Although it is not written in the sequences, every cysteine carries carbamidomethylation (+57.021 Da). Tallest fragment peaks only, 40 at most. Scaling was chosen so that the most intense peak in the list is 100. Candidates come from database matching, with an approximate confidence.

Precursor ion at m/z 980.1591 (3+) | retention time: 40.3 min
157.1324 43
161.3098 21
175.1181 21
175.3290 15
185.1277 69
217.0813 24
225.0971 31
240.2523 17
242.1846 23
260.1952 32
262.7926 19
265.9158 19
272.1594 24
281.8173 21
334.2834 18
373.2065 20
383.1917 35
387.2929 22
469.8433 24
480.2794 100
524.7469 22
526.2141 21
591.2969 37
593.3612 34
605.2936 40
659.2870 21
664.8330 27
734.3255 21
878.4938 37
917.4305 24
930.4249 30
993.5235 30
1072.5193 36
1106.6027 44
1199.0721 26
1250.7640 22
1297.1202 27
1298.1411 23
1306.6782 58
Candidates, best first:
1) IASELNNKDSHFYLAELDGEVIGYLK, 0.90
Modified residues: none
Formula: C133H204N32O43
Monoisotopic mass: 2937.4760 Da
Bonds covered: 11 of 25
Species: Flavobacterium johnsoniae
Fragment assignments: 260.1952 y2, 480.2794 y4, 593.3612 y5, 878.4938 y8, 993.5235 y9, 1106.6027 y10, 1306.6782 y12, 185.1277 b2, 272.1594 b3, 1072.5193 b10, 605.2936 b11++, 242.1846 y2-H2O, 383.1917 b4-H2O, 157.1324 a2, 217.0813 internal-SE, 225.0971 internal-SH

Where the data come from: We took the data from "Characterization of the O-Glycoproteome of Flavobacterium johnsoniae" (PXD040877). Organism(s): Flavobacterium johnsoniae UW101. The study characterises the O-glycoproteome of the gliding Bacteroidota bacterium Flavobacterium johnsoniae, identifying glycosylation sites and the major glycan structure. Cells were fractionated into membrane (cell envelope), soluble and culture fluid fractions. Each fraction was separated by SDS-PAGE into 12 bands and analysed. Experimental condition: strain: UW101; material: soluble fraction; extract: SDS-PAGE gel bands, trypsin digest. Digestion of the proteins employed trypsin. The experiment used Orbitrap Fusion Lumos as its mass spectrometer.